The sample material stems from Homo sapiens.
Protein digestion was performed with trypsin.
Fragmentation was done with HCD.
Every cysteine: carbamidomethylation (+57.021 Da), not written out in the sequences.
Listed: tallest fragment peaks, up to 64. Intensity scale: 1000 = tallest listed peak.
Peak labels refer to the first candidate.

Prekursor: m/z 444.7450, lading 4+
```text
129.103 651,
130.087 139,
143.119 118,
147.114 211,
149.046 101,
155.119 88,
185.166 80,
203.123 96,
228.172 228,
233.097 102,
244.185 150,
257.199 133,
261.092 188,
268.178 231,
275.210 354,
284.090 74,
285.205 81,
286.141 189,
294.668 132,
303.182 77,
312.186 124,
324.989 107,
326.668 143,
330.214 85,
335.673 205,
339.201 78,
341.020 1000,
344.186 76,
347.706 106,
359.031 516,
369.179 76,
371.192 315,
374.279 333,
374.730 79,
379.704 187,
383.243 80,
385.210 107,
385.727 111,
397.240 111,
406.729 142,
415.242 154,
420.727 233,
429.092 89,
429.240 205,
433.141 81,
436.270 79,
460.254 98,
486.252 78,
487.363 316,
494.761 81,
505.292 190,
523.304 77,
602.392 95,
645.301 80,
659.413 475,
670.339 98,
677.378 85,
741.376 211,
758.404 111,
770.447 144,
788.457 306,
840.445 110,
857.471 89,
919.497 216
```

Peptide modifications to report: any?
Yes, it has oxidation on M6.

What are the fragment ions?
y1+ = 147.114 | y2+ = 275.210 | y3+ = 374.279 | y4+ = 487.363 | y4++ = 244.185 | y5+ = 602.392 | y6+ = 659.413 | y6++ = 330.214 | y7+ = 788.457 | y8+ = 919.497 | y8++ = 460.254 | b2+ = 285.205 | b6++ = 344.186 | b7+ = 758.404 | b7++ = 379.704 | b8+ = 857.471 | b8++ = 429.240 | b9++ = 494.761 | b12++ = 645.301 | y1-H2O+ = 129.103 | y1-NH3+ = 130.087 | y2-H2O+ = 257.199 | y7-H2O+ = 770.447 | y7-H2O++ = 385.727 | b2-NH3+ = 268.178 | b4-NH3+ = 436.270 | b5-NH3+ = 523.304 | b6-NH3+ = 670.339 | b6-NH3++ = 335.673 | b7-NH3+ = 741.376 | b7-NH3++ = 371.192 | b8-NH3+ = 840.445 | b8-NH3++ = 420.727 | b9-NH3++ = 486.252 | internal-VK = 228.172 | internal-ME-CO = 233.097 | internal-ME = 261.092 | internal-GDL = 286.141 | internal-GDLV = 385.210 | internal-MEGD = 433.141

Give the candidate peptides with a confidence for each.
KRPASM[Oxidation]AVMEGDLVKK
Certainty: 99%

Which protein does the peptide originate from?
Rho GTPase-activating protein 17 (ARHGAP17, Q68EM7), residues 480 to 495.

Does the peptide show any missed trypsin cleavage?
The enzyme failed to cut after K1 and K15, giving a count of 2.